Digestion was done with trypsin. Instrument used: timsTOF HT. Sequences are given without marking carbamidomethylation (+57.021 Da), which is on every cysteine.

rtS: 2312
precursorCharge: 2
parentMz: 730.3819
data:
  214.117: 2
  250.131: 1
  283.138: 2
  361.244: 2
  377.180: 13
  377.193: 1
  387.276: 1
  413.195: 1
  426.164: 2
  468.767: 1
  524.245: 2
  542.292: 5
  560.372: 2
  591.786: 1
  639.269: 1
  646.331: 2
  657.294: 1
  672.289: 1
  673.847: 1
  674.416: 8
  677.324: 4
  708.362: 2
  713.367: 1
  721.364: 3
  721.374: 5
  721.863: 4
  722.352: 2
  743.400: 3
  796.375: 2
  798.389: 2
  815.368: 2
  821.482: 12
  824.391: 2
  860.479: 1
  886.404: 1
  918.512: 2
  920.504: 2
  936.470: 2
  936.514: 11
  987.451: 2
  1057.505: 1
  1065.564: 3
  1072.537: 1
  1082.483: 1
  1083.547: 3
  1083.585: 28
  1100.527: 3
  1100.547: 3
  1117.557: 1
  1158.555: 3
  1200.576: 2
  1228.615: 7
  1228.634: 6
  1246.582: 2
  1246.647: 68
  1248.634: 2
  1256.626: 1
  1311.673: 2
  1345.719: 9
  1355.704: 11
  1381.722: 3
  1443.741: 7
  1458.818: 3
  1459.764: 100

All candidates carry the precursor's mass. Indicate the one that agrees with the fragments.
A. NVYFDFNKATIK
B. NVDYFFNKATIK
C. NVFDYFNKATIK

A, sequence NVYFDFNKATIK. The number of matched b and y ions is 15 for A, 9 for B and 9 for C.

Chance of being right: 99%
Fragment assignments: y10 at 1246.647, y9 at 1083.585, b3 at 377.180, y7 at 821.482, y8 at 936.514, y11 at 1345.719, y6 at 674.416, y10-18 at 1228.634, prec-18(2+) at 721.374, y9(2+) at 542.292, prec-17(2+) at 721.863, y9-18 at 1065.564, y8-18 at 918.512, internal-YFD at 426.164, b10 at 1200.576, b2 at 214.117, y5 at 560.372, y3 at 361.244, b4 at 524.245, b10-18(2+) at 591.786, y8(2+) at 468.767, b5 at 639.269, b9-17 at 1082.483